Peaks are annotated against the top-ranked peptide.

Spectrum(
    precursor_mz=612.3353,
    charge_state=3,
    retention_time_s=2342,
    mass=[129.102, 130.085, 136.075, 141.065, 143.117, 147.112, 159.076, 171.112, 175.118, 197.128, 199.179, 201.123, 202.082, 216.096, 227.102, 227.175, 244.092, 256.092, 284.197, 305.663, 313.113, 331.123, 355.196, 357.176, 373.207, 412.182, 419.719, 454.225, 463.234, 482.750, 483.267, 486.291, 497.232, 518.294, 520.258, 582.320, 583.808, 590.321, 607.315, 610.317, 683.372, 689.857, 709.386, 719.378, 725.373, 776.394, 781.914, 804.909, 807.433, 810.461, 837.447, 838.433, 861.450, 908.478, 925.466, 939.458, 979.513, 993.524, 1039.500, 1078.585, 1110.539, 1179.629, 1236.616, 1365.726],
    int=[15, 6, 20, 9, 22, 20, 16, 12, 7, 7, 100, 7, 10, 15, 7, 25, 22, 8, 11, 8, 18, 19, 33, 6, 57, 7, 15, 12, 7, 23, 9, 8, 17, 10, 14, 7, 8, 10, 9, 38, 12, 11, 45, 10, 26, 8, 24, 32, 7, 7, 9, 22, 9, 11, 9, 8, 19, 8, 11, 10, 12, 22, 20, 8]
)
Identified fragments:
  147.112 y1
  373.207 y3
  486.291 y4
  837.447 y7
  908.478 y8
  979.513 y9
  1078.585 y10
  1179.629 y11
  590.321 y11++
  1365.726 y13
  683.372 y13++
  776.394 y14++
  804.909 y15++
  861.450 y16++
  227.175 b2
  284.197 b3
  129.102 y1-H2O
  130.085 y1-NH3
  355.196 y3-H2O
  199.179 a2
  313.113 internal-GE(cam)S-H2O
  331.123 internal-GE(cam)S
  357.176 internal-IGE(cam)
Leading candidate: IIGE(cam)SVTVAAHDVIPEK (0.90)
Molecular formula: C81H135N21O27
Bond coverage: 12 of 16
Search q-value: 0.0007
Organism: Caenorhabditis elegans
Observed mass: 1833.984 Da

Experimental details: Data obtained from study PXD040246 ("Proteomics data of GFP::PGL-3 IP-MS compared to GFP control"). In terms of species, the sample is from Caenorhabditis elegans. Sample conditions: material: embryos; treatment: heat stress (26 °C); extract: GFP-Trap immunoprecipitation. Digestion enzyme: trypsin. The spectra come from Orbitrap Exploris 480, and fragmentation was by HCD.